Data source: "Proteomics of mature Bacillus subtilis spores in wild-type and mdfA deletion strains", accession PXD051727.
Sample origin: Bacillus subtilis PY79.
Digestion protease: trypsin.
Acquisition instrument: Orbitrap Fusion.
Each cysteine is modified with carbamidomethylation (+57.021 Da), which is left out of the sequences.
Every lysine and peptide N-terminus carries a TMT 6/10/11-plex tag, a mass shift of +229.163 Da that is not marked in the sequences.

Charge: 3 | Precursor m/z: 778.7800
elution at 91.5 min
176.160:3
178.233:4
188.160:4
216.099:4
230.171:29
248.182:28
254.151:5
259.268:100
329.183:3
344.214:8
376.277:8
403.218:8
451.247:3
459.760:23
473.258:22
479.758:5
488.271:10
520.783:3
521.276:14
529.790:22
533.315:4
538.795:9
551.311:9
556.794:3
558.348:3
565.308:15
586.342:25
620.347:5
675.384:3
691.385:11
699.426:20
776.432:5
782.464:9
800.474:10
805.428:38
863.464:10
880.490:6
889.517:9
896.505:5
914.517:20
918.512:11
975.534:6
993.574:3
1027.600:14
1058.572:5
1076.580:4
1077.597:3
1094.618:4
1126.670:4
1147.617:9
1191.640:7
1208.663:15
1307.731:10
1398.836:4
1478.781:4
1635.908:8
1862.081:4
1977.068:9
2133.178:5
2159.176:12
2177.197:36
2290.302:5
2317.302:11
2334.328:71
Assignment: NELITNLVNTLSTCRK
Confidence: confident
Modified residues: only the fixed ones; Monoisotopic mass: 2333.3143 Da; Mass error: +1.7 ppm; Intensity explained: 43%; Bond coverage: 12 of 15; Protein: Catalase X (katX, P94377); Residues whose order the peaks leave open: S12-R15
Peaks accounted for: 230.171 -> intact tag; 329.183 -> ITN internal; 344.214 -> b1; 376.277 -> y1; 403.218 -> TLST internal; 473.258 -> b2; 558.348 -> a3; 586.342 -> b3; 675.384 -> y3-NH3; 699.426 -> b4; 776.432 -> y4-NH3; 782.464 -> b5-H2O; 800.474 -> b5; 863.464 -> y5-NH3; 880.490 -> y5; 896.505 -> b6-H2O; 914.517 -> b6; 993.574 -> y6; 1027.600 -> b7; 1077.597 -> y7-NH3; 1094.618 -> y7; 1126.670 -> b8; 1191.640 -> y8-NH3; 1208.663 -> y8; 1307.731 -> y9; 1635.908 -> y12; 1862.081 -> y14; 2334.328 -> prec